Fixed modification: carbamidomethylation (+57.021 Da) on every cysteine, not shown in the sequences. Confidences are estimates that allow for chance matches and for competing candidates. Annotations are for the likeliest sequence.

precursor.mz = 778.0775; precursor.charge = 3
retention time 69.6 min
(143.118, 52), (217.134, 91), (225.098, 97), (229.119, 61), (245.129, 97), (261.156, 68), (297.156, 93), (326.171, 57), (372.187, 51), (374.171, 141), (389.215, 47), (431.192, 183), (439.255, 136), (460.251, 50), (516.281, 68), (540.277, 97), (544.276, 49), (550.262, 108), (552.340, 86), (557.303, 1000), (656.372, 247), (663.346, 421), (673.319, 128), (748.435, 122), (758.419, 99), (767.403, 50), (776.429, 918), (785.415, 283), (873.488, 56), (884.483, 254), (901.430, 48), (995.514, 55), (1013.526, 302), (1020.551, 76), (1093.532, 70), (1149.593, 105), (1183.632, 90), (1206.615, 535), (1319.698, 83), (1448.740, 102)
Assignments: y_2 = 261.156, y_3 = 389.215, y_4 = 460.251, y_5 = 557.303, y_6 = 656.372, y_7 = 785.415, y_8 = 884.483, y_9 = 1013.526, y_11 = 1183.632, b_2 = 225.098, b_5 = 550.262, b_6 = 663.346, b_7 = 776.429, b_8 = 873.488, b_9 = 1020.551, b_10 = 1149.593, b_11 = 1206.615, b_12 = 1319.698, b_13 = 1448.740, y_3-NH3 = 372.187, y_5-NH3 = 540.277, y_7-H2O = 767.403, y_9-H2O = 995.514, b_7-H2O = 758.419, a_7 = 748.435, int. PF-CO = 217.134, int. VE = 229.119, int. PF = 245.129, int. PAQ = 297.156, int. PVE = 326.171, int. PFE = 374.171, int. PFEG = 431.192, int. PVEL = 439.255, int. PFEGI = 544.276, int. PVELI = 552.340, int. PFEGIE = 673.319
Sequence: SHPVELIPFEGIEVEVPAQNK - confident
Chemical formula: C106H166N26O33
Error: -0.2 ppm
Explained intensity: 96%
Neutral mass: 2331.211 Da

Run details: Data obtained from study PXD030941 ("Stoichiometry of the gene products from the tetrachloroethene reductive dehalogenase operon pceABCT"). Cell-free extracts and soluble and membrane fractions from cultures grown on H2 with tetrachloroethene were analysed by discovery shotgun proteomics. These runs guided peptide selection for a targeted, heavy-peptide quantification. Digestion protease: trypsin. Analysis was carried out on Orbitrap Exploris 480.